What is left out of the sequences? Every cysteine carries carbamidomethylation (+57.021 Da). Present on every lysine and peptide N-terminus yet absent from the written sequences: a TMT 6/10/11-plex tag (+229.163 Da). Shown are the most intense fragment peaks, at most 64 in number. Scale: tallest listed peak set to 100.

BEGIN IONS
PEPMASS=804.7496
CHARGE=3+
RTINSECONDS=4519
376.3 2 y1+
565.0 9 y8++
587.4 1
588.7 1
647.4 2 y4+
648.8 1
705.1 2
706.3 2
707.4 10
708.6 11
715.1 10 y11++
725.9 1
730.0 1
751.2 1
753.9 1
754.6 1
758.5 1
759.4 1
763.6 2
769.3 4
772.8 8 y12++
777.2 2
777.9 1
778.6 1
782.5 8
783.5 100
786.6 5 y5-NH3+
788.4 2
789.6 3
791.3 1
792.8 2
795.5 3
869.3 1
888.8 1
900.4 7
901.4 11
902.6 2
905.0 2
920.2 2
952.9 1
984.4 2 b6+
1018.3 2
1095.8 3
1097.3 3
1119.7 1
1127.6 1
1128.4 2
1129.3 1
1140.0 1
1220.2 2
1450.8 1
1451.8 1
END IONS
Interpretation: M[Oxidation]METMDQGDVIIRPSSK
Match confidence: likely
Close rivals: MM[Oxidation]ETMDQGDVIIRPSSK, unlikely
The peaks do not settle the modification site.
Protein: Transcription elongation factor SPT6 (SUPT6H, Q7KZ85)
Residues: 1346-1362
Taxon: Homo sapiens
Precursor neutral mass: 2411.227 Da

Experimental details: organism=Homo sapiens. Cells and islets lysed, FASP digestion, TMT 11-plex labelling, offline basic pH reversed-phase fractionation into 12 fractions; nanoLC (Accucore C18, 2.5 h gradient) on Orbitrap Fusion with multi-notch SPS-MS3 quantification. Conditions of this sample: run type: fraction series; material: hiPSC-derived pancreatic endocrine cells and adult pancreatic islets (mixed in TMT pool); extract: basic pH reversed-phase peptide fraction. The protein sample was treated with trypsin for digestion. Fragmentation by CID; spectra measured on Orbitrap Fusion. Fragment m/z values are accurate only to about 0.5.